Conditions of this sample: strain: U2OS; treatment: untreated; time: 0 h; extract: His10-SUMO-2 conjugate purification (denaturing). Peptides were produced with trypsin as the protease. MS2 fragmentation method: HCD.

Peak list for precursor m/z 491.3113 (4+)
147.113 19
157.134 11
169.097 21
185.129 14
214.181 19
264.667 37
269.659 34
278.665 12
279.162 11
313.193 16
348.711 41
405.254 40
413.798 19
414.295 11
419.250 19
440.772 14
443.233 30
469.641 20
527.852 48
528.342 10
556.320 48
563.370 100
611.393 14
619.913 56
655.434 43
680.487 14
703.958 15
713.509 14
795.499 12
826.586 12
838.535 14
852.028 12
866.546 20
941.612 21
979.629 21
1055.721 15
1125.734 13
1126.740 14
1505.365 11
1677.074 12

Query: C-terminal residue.
Residue: lysine (K).

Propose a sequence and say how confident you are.
[Carbamyl]-DRKLPAIALDLLRLALK, probability 0.99

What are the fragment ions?
147.113 → y1
157.134 → AI-28 internal
169.097 → PA internal
185.129 → AI internal
269.659 → b4-18^2+
278.665 → b4^2+
413.798 → y7^2+
419.250 → b7^2+
443.233 → b3
469.641 → y13^3+
527.852 → y9^2+
556.320 → b4
563.370 → y10^2+
619.913 → y11^2+
655.434 → y12^2+
703.958 → y13^2+
713.509 → y6
826.586 → y7
941.612 → y8
1125.734 → y10
1126.740 → y10 iso1

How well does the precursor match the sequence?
+0.6 ppm, based on a calculated m/z of 491.3110.

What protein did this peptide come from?
Myb-binding protein 1A (MYBBP1A, Q9BQG0), residues 261 to 277.

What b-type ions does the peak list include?
b3, b4 and b7.

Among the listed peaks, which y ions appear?
y1, y6, y7, y8, y9, y10, y11, y12 and y13.